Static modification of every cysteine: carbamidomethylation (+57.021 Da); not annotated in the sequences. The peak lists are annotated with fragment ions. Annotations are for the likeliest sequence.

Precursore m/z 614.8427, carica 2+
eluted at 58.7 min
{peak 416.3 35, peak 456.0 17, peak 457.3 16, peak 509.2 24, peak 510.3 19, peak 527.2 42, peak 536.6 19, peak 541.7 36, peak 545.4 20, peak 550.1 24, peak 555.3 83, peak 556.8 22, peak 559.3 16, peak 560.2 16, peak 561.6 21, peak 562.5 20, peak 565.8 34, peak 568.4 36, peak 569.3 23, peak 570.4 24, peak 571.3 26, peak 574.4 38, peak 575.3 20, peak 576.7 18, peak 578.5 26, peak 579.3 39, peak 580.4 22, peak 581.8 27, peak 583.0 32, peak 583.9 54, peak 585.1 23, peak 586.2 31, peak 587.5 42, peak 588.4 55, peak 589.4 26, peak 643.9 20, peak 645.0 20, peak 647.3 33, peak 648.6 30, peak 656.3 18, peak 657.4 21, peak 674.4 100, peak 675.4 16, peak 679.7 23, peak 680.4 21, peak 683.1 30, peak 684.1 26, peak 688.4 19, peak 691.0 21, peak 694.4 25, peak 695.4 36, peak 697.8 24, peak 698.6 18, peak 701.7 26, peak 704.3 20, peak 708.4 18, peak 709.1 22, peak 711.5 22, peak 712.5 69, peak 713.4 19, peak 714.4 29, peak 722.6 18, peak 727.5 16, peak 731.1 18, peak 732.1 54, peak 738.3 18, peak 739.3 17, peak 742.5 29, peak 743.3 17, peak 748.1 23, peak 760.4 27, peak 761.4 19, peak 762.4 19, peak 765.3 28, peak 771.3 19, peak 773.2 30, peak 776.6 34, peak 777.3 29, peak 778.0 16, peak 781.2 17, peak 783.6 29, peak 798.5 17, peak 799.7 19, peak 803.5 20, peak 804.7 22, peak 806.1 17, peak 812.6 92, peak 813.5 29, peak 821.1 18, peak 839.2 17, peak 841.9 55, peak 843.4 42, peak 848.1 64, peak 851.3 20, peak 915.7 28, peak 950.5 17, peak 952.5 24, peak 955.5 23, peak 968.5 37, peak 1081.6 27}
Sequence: no peptide assigned
Precursor neutral mass: 1227.671 Da

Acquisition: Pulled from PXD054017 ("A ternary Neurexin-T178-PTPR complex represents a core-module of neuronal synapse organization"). Species listed for the study: Mus musculus and Rattus norvegicus. Protein cleavage by trypsin. MS2 resolution: low (0.5 m/z tolerance).